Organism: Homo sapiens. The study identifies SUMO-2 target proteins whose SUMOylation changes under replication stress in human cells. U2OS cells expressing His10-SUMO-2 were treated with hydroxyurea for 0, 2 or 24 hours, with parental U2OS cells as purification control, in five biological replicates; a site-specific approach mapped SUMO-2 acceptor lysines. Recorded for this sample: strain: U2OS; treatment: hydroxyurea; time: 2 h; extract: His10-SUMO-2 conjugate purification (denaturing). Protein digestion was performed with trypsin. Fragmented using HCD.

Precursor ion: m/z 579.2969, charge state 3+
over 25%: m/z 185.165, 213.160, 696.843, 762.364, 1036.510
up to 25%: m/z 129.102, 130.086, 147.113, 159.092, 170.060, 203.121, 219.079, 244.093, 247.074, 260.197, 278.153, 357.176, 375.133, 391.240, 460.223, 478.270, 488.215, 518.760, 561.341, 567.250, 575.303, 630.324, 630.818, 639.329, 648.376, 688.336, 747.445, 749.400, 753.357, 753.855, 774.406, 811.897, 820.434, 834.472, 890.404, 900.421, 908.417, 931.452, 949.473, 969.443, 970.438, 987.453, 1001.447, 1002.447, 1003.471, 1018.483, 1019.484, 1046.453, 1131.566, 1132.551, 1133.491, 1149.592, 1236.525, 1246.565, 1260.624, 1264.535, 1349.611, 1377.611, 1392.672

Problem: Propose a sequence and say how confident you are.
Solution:
1) LVMDQISEARDSMLK (confident, 99%)

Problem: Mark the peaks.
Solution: 129.102 is y1-H2O, 130.086 is y1-NH3, 147.113 is y1, 185.165 is a2, 213.160 is b2, 219.079 is int(SM), 244.093 is int(DQ), 247.074 is int(MD), 260.197 is y2, 357.176 is int(DQI), 375.133 is int(MDQ), 391.240 is y3, 478.270 is y4, 488.215 is int(MDQI), 518.760 is y9(2+), 575.303 is y10(2+), 630.324 is y11-H2O(2+), 630.818 is y11-NH3(2+), 639.329 is y11(2+), 688.336 is y12-NH3(2+), 696.843 is y12(2+), 749.400 is y6, 753.357 is y13-H2O(2+), 753.855 is y13-NH3(2+), 762.364 is y13(2+), 811.897 is y14(2+), 820.434 is y7, 949.473 is y8, 1019.484 is y9-NH3, 1036.510 is y9, 1149.592 is y10, 1260.624 is y11-NH3, 1392.672 is y12

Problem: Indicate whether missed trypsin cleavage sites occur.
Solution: Cleavage was missed after R10, for a total of 1.

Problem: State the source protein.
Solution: Histone deacetylase complex subunit SAP130 (SAP130, Q9H0E3), residues 1004 to 1018.

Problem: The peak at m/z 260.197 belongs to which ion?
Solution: Identity of m/z 260.197: y2 - the last 2 residues (LK), charge 1+.

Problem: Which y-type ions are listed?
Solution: y1, y2, y3, y4, y6, y7, y8, y9, y10, y11, y12, y13 and y14.